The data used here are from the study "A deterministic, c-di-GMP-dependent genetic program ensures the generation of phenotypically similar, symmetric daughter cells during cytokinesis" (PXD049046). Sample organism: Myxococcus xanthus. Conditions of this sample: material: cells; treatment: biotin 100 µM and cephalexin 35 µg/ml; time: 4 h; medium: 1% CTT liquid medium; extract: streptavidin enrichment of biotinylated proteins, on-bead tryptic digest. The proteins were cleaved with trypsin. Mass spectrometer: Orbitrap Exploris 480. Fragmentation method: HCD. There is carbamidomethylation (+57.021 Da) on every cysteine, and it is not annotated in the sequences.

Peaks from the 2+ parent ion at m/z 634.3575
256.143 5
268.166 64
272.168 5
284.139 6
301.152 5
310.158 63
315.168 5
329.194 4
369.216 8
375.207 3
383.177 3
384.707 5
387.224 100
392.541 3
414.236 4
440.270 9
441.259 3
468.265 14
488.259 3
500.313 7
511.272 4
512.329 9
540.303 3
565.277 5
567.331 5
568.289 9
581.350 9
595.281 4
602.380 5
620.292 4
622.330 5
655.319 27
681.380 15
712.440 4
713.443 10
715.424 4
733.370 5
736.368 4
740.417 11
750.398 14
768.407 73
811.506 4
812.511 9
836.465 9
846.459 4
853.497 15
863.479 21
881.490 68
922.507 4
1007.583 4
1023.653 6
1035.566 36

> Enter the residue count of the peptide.
Its length is 11 residues.

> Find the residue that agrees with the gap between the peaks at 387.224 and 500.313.
Gap 113.089: leucine or isoleucine (L/I), residue mass 113.084.

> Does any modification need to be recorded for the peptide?
Yes, the peptide bears biotinylation on K6.

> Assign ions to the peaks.
268.166 (IPG internal); 301.152 (SGGV internal); 315.168 (b4); 369.216 (y4-H2O); 384.707 (b6++); 387.224 (y4); 414.236 (b5); 440.270 (K[Biotin]I-CO internal); 468.265 (K[Biotin]I internal); 500.313 (y5); 511.272 (GVK[Biotin] internal); 567.331 (VK[Biotin]I internal); 568.289 (GGVK[Biotin] internal); 740.417 (a6); 750.398 (b6-H2O); 768.407 (b6); 836.465 (y6-H2O); 853.497 (a7); 863.479 (b7-H2O); 881.490 (b7); 1035.566 (b9)

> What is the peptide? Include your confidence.
ISGGVK[Biotin]IPGIT (90%)

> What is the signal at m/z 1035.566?
m/z 1035.566 represents b9, namely the first 9 residues (ISGGVKIPG), charge 1+.

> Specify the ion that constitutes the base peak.
The ion observed at m/z 387.224 is y4. It represents the last 4 residues (PGIT), charge 1+.

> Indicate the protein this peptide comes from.
Nucleoid-associated protein MXAN_1931 (MXAN_1931, Q1DAZ8), residues 95 to 105.